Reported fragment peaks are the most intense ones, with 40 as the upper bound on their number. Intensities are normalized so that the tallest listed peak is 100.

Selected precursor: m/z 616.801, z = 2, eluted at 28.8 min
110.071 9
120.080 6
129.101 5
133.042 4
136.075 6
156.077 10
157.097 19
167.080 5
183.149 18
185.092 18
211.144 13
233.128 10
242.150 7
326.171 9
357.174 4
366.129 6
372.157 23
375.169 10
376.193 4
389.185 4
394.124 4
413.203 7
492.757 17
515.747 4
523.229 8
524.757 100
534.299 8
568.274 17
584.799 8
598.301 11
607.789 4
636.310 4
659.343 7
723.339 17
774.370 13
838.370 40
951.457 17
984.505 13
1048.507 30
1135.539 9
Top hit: PSPLDSIM(ox)SNR
Confidence: near certain, 99%
Molecular formula: C50H85N15O19S; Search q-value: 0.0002; Measured neutral mass: 1231.587 Da
What each peak is:
  524.757 y9(2+)
  838.370 y7
  1048.507 y9
  157.097 a2
  183.149 internal PL-CO
  185.092 b2
  492.757 y9-CH4SO(2+)
  723.339 y6
  568.274 y10(2+)
  951.457 y8
  984.505 y9-CH4SO
  774.370 y7-CH4SO
  211.144 internal PL
  326.171 internal PLD
  1135.539 y10
  584.799 p-CH4SO(2+)
  523.229 y4
  659.343 y6-CH4SO
  413.203 internal SPLD
  167.080 b2-H2O
  515.747 y9-H2O(2+)
  636.310 y5
  607.789 p-H2O(2+)
  376.193 y3

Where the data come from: Sample conditions: run type: standard; material: synthetic tryptic peptide pool. Fragmentation: HCD; instrument: Orbitrap Fusion ETD. The peptides are synthetic standards.